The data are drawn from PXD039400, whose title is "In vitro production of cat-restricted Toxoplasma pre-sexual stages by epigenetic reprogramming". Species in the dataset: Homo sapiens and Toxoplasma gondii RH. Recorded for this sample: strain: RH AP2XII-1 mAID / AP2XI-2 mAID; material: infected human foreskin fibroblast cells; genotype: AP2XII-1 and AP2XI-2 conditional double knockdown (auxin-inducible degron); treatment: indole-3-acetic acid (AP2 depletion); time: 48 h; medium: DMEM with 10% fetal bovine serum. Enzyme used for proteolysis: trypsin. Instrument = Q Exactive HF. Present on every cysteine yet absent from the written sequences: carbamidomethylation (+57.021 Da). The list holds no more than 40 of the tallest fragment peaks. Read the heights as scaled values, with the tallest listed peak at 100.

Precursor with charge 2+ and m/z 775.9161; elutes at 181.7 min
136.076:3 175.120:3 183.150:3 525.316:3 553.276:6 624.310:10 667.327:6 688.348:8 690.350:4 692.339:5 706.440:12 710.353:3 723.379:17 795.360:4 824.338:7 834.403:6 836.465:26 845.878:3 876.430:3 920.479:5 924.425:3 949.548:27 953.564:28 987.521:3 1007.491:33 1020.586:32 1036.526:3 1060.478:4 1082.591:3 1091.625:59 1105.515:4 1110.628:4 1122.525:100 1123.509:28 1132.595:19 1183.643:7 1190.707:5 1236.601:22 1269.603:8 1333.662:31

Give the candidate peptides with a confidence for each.
SGESVAALLVASYQR, firm

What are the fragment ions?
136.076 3 imm Y
175.120 3 y1
183.150 3 ?
525.316 3 ?
553.276 6 y4
624.310 10 y5
667.327 6 ?
688.348 8 ?
690.350 4 ?
692.339 5 ?
706.440 12 ?
710.353 3 ?
723.379 17 y6
795.360 4 ?
824.338 7 ?
834.403 6 ?
836.465 26 y7
845.878 3 ?
876.430 3 ?
920.479 5 ?
924.425 3 ?
949.548 27 y8
953.564 28 ?
987.521 3 ?
1007.491 33 ?
1020.586 32 y9
1036.526 3 ?
1060.478 4 ?
1082.591 3 ?
1091.625 59 y10
1105.515 4 ?
1110.628 4 ?
1122.525 100 ?
1123.509 28 ?
1132.595 19 ?
1183.643 7 ?
1190.707 5 ?
1236.601 22 ?
1269.603 8 ?
1333.662 31 ?

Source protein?
Dynein heavy chain, cytoplasmic (TGVEG_294550, A0A125YWN6, Toxoplasma gondii), residues 833 to 847 (not unique: other genes encoding it, 1).

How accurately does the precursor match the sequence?
Theoretical m/z 775.9123; mass error +4.9 ppm.

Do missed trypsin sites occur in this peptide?
No.